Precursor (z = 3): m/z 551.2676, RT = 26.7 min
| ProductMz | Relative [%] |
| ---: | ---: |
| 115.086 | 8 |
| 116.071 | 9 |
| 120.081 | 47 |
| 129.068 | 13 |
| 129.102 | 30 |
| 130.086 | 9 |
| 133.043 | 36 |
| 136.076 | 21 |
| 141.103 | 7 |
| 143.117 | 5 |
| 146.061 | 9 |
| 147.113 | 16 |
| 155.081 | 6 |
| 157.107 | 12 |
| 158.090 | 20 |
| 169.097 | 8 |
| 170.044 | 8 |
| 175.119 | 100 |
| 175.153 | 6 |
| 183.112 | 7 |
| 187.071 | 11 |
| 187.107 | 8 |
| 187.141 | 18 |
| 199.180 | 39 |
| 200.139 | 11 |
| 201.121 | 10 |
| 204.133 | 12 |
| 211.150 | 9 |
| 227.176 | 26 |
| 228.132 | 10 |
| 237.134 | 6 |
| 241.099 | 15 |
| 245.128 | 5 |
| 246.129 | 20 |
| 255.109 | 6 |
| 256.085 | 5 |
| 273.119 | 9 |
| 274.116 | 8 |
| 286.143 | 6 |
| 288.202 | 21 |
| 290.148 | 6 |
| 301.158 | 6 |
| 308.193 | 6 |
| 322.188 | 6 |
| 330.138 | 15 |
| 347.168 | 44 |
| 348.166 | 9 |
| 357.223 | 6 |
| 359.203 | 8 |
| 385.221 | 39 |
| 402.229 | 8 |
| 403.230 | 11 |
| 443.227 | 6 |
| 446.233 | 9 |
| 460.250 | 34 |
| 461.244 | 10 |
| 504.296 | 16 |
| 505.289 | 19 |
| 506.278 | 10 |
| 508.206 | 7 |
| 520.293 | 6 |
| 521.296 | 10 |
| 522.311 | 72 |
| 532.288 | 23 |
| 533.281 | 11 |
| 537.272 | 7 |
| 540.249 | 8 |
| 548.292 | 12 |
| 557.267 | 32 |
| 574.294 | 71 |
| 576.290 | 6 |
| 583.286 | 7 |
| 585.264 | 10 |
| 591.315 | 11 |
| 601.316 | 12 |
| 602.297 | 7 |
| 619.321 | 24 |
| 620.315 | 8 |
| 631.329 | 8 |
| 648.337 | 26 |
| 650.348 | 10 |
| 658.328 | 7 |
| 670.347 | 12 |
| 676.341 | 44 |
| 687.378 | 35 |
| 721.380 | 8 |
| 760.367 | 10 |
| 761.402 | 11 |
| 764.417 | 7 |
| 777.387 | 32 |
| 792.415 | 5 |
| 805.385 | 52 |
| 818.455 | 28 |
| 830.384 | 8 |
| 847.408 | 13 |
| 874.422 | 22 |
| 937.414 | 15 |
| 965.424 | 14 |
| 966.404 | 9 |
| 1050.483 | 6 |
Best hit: RVEFSGEC[Carbamidomethyl]LNLGDR [99%]
Calculated monoisotopic mass: 1650.7784 Da
Precursor mass error: +1.6 ppm
Cleavages seen: 11 of 13
Order not shown by the fragments: R1-E3
Fragment annotation: b2-NH3++ = 120.08; C(cam) immonium = 133.04; y1-H2O = 157.11; y1-NH3 = 158.09; y1 = 175.12; internal-GE = 187.07; internal-LN-CO = 200.14; internal-LN = 228.13; y2-NH3 = 273.12; internal-LGD = 286.14; y2 = 290.15; b5-H2O++ = 301.16; y3-NH3 = 330.14; y3 = 347.17; a3 = 357.22; b3 = 385.22; y4-NH3 = 443.23; y4 = 460.25; a4 = 504.30; b4 = 532.29; y5-NH3 = 557.27; y5 = 574.29; b5-NH3 = 602.30; b5 = 619.32; b6-H2O = 658.33; y6-NH3 = 670.35; b6 = 676.34; y6 = 687.38; a7 = 777.39; b7 = 805.39; y7-NH3 = 830.38; y7 = 847.41; a8 = 937.41; b8 = 965.42

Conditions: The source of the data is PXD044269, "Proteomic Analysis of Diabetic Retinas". The sample was prepared from Mus musculus. Conditions of this sample: strain: C57BL/6J; material: retina; extract: global proteome (no glycan enrichment). The sample was digested using trypsin. Acquired on LTQ Orbitrap Velos with HCD.